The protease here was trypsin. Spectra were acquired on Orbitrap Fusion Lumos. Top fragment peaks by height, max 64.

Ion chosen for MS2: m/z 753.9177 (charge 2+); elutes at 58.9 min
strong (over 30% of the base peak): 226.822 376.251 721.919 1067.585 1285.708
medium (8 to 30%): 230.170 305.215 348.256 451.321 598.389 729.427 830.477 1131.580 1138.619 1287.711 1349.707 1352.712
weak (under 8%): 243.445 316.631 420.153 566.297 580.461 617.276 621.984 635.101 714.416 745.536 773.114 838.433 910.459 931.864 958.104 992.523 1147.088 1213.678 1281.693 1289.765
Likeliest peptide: [TMTpro]-APGM[Oxidation]TMFK[TMTpro] 0.99
Mods: a TMTpro tag on the N-terminus, oxidation on M4 and a TMTpro tag on K8; Monoisotopic mass: 1505.8231 Da; Precursor mass error: -1.5 ppm; Intensity explained: 60%; Backbone bonds with an ion: 5 of 7; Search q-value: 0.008; Residues the ladder does not order: P2-M4
Labelled peaks: 305.215 (cleaved tag), 348.256 (a1), 376.251 (b1), 451.321 (y1), 566.297 (y7++), 598.389 (y2), 721.919 (prec-CH4SO++), 729.427 (y3), 830.477 (y4), 992.523 (b7-CH4SO), 1067.585 (y7-CH4SO), 1131.580 (y7)